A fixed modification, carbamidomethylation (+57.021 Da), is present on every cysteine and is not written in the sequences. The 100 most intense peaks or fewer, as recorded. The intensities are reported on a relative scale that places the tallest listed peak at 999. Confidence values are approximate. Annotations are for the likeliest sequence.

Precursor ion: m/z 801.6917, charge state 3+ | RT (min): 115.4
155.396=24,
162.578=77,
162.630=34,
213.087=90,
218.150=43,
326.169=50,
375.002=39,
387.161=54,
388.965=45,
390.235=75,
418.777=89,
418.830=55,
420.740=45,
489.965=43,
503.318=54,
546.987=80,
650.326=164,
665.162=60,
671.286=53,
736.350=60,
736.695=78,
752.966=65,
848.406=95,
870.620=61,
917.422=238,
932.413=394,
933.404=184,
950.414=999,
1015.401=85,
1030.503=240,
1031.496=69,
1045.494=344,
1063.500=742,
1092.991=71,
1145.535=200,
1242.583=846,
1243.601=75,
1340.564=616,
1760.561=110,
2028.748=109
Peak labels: 218.15 = y2, 390.24 = y4, 503.32 = y5, 848.41 = y8, 1015.40 = y9, 1340.56 = y12, 950.41 = b8, 1063.50 = b9, 917.42 = y9-H3PO4, 1030.50 = y10-H3PO4, 1145.54 = y11-H3PO4, 1242.58 = y12-H3PO4, 932.41 = b8-H2O, 933.40 = b8-NH3, 1045.49 = b9-H2O, 213.09 = internal-PD, 326.17 = internal-DIP, 387.16 = internal-RDD
Interpretation: ESFTVRDDIPDLS(+79.97)DDDITAAK
Match probability: 90%
Formula: C98H156N25O43P; Precursor error: +0.3 ppm; Bonds covered: 7 of 20; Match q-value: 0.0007; Precursor neutral mass: 2402.053 Da; Residues the ladder does not order: E1-D8, P10-L12, T18-A19, A20-K21

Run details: The sample was prepared from Carassius carassius. Experimental condition: material: brain; extract: phosphopeptides (TiO2 enrichment). The protease here was trypsin. Data were collected on Q Exactive.